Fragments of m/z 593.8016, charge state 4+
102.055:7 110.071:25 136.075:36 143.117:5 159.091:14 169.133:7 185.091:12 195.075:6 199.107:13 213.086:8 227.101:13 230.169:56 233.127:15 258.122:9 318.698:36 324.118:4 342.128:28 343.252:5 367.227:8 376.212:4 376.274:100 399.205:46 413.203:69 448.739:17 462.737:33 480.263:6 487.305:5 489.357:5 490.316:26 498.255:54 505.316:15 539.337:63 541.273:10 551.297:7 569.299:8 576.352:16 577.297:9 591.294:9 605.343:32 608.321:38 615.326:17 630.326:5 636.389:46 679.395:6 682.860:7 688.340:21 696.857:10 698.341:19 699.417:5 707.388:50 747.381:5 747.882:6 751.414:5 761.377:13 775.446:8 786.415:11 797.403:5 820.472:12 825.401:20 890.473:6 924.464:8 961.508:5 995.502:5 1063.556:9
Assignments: 376.274 y1 +K(tmt); 505.316 y2 +E; 576.352 y3 +A; 343.252 b1 +(tmt)-I; 699.417 b4 +LNE; 551.297 b7++ +MRD; 615.326 b8++ +Q; 696.857 b9++ +Y; 761.377 b10++ +E; 825.401 b11++ +Q; 487.305 y2-H2O; 688.340 b9-NH3++; 102.055 E immonium; 136.075 Y immonium; 230.169 cleaved tag
Proposed peptide: (tmt)-ILNEMRDQYEQM(ox)AEK(tmt) (firm, 99%)
Calculated mass: 2371.1918 Da | Mass error: -6.1 ppm | Explained intensity: 28% | Bonds covered: 10 of 14 | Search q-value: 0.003 | Measured neutral mass: 2371.177 Da | Stretches of unproven order: L2-E4, M5-D7

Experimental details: The sample derives from Mus musculus. Digest: trypsin. The instrument in this experiment was Q Exactive Plus; ions were fragmented by HCD.